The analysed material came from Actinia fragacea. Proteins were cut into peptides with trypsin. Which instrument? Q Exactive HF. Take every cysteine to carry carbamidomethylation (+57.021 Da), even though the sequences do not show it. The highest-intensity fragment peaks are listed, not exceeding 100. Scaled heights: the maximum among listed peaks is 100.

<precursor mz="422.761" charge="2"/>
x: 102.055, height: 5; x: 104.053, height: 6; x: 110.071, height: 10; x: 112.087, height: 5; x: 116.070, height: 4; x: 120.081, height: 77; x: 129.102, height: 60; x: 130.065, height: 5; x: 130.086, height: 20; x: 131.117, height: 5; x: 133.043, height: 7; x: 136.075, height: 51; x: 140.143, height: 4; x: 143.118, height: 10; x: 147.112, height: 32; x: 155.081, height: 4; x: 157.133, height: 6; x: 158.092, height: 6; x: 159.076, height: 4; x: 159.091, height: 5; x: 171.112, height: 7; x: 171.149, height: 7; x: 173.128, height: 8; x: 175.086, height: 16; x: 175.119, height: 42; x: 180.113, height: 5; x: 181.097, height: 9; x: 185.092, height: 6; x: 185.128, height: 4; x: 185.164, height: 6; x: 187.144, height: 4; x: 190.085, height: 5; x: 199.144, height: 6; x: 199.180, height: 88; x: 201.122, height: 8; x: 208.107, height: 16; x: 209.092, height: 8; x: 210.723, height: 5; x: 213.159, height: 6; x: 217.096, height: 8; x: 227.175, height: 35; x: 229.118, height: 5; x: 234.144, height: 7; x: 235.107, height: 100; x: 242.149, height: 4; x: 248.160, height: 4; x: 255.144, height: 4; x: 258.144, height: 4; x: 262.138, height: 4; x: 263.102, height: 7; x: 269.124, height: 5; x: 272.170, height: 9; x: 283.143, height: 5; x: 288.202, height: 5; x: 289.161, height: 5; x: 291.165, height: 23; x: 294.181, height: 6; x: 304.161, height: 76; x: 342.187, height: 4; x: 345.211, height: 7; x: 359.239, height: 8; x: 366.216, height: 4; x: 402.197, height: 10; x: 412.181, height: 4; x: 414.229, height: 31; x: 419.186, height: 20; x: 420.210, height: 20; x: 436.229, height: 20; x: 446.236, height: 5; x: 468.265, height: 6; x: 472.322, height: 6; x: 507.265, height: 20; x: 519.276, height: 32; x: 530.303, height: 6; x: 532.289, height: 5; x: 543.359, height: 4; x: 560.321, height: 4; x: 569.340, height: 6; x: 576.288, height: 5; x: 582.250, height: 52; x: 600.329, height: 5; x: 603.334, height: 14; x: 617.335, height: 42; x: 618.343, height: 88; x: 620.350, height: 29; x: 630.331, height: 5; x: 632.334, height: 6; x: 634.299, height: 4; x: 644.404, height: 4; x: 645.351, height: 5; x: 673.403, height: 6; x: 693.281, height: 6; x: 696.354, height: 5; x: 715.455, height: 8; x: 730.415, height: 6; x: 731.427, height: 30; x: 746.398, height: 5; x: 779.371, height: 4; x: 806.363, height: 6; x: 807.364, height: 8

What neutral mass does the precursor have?
Taking the proton mass 1.00728 off the m/z and then multiplying by 2 gives 843.507 Da.

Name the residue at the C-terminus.
K (lysine).

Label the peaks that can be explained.
imm E (102.055), y1-H2O (129.102), y1-NH3 (130.086), y1 (147.112), a2 (199.180), b2 (227.175), y2 (234.144), y3 (291.165), y7^2 (366.216), y4-H2O (402.197), y4 (420.210), y5 (519.276), y6-H2O (600.329), y6 (618.343), y7 (731.427)

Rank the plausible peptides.
LLVVEGSK
Assignment confidence: 99%

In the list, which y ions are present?
y1, y2, y3, y4, y5, y6 and y7.

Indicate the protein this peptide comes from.
CAAX prenyl protease (LOC116302293, A0A6P8IKY4, Actinia tenebrosa), residues 237 to 244.

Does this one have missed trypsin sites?
Missed sites: 0.